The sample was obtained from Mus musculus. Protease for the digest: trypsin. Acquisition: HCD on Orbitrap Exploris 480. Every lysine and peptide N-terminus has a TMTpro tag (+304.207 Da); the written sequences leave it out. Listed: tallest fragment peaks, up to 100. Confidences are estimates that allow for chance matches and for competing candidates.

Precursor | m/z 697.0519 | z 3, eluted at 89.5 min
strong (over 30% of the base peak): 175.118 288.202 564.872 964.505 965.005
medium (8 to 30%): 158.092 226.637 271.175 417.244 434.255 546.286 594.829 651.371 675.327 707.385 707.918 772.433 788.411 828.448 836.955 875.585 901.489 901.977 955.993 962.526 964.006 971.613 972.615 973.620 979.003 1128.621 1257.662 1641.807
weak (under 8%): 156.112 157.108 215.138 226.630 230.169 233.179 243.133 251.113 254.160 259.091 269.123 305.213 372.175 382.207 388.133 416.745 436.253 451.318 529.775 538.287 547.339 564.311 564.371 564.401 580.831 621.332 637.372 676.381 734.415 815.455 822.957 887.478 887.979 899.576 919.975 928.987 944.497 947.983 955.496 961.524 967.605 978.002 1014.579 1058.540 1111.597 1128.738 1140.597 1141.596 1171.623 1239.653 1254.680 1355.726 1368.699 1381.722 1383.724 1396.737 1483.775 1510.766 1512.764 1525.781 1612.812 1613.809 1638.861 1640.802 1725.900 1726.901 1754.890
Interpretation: ELERENLLLEEELR
Conf.: almost certain
Mods: only the fixed ones; Molecular formula: C84[13C]7H154N22[15N]2O31; Calculated monoisotopic mass: 2088.1387 Da; Precursor mass error: -2.3 ppm; Cleavages seen: 13 of 13; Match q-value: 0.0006; Protein: Synemin (Synm, Q70IV5); Observed mass: 2088.134 Da; Stretches of unproven order: none
Labelled peaks: 157.11 [y1-H2O] | 158.09 [y1-NH3] | 175.12 [y1] | 215.14 [internal-LE-CO] | 243.13 [internal-LE] | 259.09 [internal-EE] | 271.18 [y2-NH3] | 288.20 [y2] | 305.21 [tag ion] | 372.18 [internal-LEE] | 388.13 [internal-EEE] | 416.75 [b4++] | 417.24 [y3] | 434.26 [b1] | 529.78 [b6-NH3++] | 538.29 [b6++] | 546.29 [y4] | 547.34 [b2] | 594.83 [b7++] | 651.37 [b8++] | 675.33 [y5] | 676.38 [b3] | 707.39 [y11++] | 707.92 [b9++] | 772.43 [b10++] | 788.41 [y6] | 815.46 [b4-NH3] | 828.45 [y13++] | 836.96 [b11++] | 901.49 [y7] | 944.50 [b5-NH3] | 961.52 [b5] | 1014.58 [y8] | 1058.54 [b6-NH3] | 1111.60 [y9-NH3] | 1128.62 [y9] | 1171.62 [b7-NH3] | 1239.65 [y10-H2O] | 1257.66 [y10] | 1396.74 [y11-NH3] | 1525.78 [y12-NH3] | 1638.86 [y13-NH3]